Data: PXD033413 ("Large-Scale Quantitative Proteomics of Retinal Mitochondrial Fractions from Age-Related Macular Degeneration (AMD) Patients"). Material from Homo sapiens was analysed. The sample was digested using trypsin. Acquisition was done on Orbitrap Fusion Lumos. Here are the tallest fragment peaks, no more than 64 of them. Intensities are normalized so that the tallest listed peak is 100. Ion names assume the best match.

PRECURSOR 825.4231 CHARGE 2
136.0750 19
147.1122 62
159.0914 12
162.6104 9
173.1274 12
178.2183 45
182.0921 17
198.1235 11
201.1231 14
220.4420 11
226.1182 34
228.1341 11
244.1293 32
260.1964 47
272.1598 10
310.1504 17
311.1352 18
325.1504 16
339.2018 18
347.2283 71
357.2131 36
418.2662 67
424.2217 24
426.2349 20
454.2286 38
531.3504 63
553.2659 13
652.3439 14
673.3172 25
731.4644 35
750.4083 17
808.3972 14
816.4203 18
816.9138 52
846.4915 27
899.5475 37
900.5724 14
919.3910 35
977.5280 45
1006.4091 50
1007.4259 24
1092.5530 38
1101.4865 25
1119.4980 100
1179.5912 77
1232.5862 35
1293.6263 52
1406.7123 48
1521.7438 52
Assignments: 147.1122 (y(1)) | 260.1964 (y(2)) | 347.2283 (y(3)) | 418.2662 (y(4)) | 531.3504 (y(5)) | 731.4644 (y(7)) | 846.4915 (y(8)) | 977.5280 (y(9)) | 1092.5530 (y(10)) | 1179.5912 (y(11)) | 1293.6263 (y(12)) | 1406.7123 (y(13)) | 1521.7438 (y(14)) | 244.1293 (b(2)) | 357.2131 (b(3)) | 673.3172 (b(6)) | 919.3910 (b(8)) | 1006.4091 (b(9)) | 1119.4980 (b(10)) | 1232.5862 (b(11)) | 226.1182 (b(2)-H2O) | 339.2018 (b(3)-H2O) | 454.2286 (b(4)-NH3) | 1101.4865 (b(10)-H2O) | 816.4203 (prec-H2O(2+)) | 816.9138 (prec-NH3(2+)) | 173.1274 (int SI-CO) | 201.1231 (int SI) | 228.1341 (int LN) | 272.1598 (int LAS)
Assignment: KDLNSDMDSILASLK
Probability correct: 99%
Close rivals: n/a
Formula: C69H120N18O26S | Explained intensity: 78% | Protein's organism: Homo sapiens | Precursor neutral mass: 1648.832 Da | Order taken from the database: none